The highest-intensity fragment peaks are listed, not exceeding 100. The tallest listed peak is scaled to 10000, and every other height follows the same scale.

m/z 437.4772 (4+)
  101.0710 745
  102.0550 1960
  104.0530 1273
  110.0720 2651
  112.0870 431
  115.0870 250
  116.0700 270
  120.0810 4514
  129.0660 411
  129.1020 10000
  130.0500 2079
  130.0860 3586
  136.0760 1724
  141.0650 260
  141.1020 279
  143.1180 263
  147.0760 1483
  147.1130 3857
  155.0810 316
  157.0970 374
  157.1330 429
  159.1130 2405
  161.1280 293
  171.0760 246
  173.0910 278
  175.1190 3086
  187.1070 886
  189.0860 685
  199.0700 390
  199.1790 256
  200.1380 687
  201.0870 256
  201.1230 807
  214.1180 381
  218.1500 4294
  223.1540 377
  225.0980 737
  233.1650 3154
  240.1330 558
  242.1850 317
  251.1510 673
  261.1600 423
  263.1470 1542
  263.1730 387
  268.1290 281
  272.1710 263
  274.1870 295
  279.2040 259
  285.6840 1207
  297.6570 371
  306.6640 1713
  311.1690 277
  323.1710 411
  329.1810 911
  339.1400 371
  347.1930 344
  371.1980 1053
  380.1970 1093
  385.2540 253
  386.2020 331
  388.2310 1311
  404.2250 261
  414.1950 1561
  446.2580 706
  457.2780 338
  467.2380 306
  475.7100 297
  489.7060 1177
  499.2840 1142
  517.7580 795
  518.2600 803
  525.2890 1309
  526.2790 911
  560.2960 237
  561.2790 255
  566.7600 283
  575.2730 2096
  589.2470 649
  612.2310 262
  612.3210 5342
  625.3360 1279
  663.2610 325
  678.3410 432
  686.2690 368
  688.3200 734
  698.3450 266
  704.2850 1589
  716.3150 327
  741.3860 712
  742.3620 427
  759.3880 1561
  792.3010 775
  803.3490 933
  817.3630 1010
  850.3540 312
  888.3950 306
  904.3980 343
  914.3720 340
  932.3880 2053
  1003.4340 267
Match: LKEAGVDTSREDVEAK, 99%
PTMs: none | Formula: C72H123N21O29 | Monoisotopic mass: 1745.8796 Da | Precursor error: +0.1 ppm | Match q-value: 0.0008 | Species: Neurospora crassa | Measured neutral mass: 1745.880 Da | Order not fixed by the main ion series: L1-K2, E3-G5, S9-E11
Fragment ions: 129.10 y1-H2O+ | 218.15 y2+ | 147.11 y1+ | 130.09 y1-NH3+ | 575.27 y10++ | 102.06 imm(E) | 499.28 b5+ | 329.18 y3-H2O+ | 201.12 y2-NH3+ | 518.26 y9++ 13C | 517.76 y9++ | 446.26 y4+ | 200.14 y2-H2O+ | 112.09 imm(R-NH3) | 347.19 y3+ | 242.19 b2+ | 467.24 y8++ | 566.76 y10-NH3++ | 561.28 y5+

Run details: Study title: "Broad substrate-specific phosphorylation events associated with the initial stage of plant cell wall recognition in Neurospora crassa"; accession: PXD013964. The origin of the sample is Neurospora crassa. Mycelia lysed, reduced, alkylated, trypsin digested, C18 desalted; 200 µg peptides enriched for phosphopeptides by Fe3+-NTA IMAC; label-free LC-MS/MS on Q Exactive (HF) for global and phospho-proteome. Sample conditions: strain: FGSC 2489; genotype: wild type; medium: Vogel's salts, pre-grown on 2% sucrose; treatment: glucomannodextrins; dose: 2 mM; time: 2 minute. Proteins were cut into peptides with trypsin.